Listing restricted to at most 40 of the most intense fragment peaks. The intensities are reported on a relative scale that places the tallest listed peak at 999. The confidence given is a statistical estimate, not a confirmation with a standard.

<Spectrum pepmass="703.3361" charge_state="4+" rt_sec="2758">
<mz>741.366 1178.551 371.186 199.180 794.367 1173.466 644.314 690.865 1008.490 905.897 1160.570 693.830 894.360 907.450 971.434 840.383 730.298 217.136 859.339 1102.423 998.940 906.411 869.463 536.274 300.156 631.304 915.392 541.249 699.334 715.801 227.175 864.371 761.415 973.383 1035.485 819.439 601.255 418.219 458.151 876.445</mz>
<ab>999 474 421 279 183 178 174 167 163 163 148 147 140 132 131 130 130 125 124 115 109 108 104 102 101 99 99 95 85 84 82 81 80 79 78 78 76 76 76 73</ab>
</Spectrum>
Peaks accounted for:
418.22,y3
644.31,y5
741.37,y6
371.19,y6 2+
869.46,y7
690.87,y12 2+
819.44,y14 2+
601.26,b5
730.30,b6
859.34,b7
973.38,b8
1102.42,b9
1173.47,b10
715.80,b12 2+
864.37,b15 2+
971.43,b17 2+
1035.49,b18 2+
Putative peptide: RADEEEENEAKEPAETLKPPEGWR, almost certain
Precursor mass error: -0.1 ppm
Bond coverage: 12 of 23
From protein: Msx2-interacting protein (SPEN, Q96T58)
Location: 1959-1982
Measured neutral mass: 2809.315 Da
Order not fixed by the main ion series: R1-E5, K11-E12, P13-E15, T16-L17, P20-E21, G22-R24

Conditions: The biological material was derived from Homo sapiens. The sample: strain: K562; treatment: none (nuclear proteome); extract: nuclear extract, FASP digest; method: label-free, SAX fractionation; fraction: SAX pH 3. enzyme=trypsin. For these spectra the fragmentation method was HCD.